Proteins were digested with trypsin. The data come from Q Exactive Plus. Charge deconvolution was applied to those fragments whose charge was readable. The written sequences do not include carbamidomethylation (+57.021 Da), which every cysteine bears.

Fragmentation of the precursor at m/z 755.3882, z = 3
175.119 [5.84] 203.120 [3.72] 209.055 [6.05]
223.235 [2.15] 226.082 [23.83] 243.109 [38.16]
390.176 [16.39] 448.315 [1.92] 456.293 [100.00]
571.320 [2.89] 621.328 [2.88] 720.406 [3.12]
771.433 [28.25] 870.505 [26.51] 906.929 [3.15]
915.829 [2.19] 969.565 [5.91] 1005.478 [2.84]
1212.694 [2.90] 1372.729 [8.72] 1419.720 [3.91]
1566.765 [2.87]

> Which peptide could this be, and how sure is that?
NQFFQNICDKVVSLDPAIR
Estimated probability: 99%

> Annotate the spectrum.
175.119: y1+ | 226.082: b2-NH3+ | 243.109: b2+ | 390.176: b3+ | 456.293: y4+ | 571.320: y5+ | 771.433: y7+ | 870.505: y8+ | 969.565: y9+ | 1212.694: y11+ | 1372.729: y12+

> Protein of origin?
Roadblock/LAMTOR2 domain-containing protein (NVIE_016030, A0A060HKV5), residues 4 to 22.

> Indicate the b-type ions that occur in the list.
b2 and b3.

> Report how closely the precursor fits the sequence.
The calculated m/z is 755.3879, so the error is +0.4 ppm.

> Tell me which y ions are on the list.
y1, y4, y5, y7, y8, y9, y11 and y12.